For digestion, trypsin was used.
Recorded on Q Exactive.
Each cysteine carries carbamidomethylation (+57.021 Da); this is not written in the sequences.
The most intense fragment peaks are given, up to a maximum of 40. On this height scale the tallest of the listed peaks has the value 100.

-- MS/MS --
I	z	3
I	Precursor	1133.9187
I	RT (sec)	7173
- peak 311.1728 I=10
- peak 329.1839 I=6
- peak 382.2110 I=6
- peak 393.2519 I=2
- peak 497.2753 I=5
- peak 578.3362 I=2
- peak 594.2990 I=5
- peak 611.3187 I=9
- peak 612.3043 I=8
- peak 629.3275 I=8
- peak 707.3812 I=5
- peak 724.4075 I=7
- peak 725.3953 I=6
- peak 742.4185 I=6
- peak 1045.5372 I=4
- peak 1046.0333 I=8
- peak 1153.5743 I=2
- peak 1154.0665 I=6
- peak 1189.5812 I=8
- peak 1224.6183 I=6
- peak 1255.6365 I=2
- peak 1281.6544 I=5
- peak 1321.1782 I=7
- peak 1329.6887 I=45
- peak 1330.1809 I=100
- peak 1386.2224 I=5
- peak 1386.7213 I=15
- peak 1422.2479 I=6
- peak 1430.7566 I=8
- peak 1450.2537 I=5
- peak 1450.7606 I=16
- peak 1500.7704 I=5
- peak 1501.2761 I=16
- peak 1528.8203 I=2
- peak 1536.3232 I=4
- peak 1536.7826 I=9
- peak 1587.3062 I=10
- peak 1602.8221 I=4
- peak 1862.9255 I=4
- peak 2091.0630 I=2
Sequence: NLTATGALPLAATDNLNFGNPERPEIMGQFVK 0.90
PTMs: none | Monoisotopic mass: 3398.7293 Da | Precursor mass error: +1.5 ppm | Matched intensity: 83% | Bond coverage: 12 of 31 | Neutral mass: 3398.734 Da
Interpreted peaks:
311.1728	b3-H2O
329.1839	b3
382.2110	b4-H2O
393.2519	y3
578.3362	y5
611.3187	b7-H2O
612.3043	b7-NH3
629.3275	b7
707.3812	y12-NH3 2+
724.4075	b8-H2O
725.3953	b8-NH3
742.4185	b8
1045.5372	y18 2+
1046.0333	y18 2+ M+1
1153.5743	y20 2+
1224.6183	y22 2+
1321.1782	y24-NH3 2+
1329.6887	y24 2+
1330.1809	y24 2+ M+1
1386.2224	y25 2+
1386.7213	y25 2+ M+1
1430.7566	y12
1450.2537	y27 2+
1450.7606	y27 2+ M+1
1500.7704	y28 2+
1501.2761	y28 2+ M+1
1536.3232	y29 2+
1862.9255	y16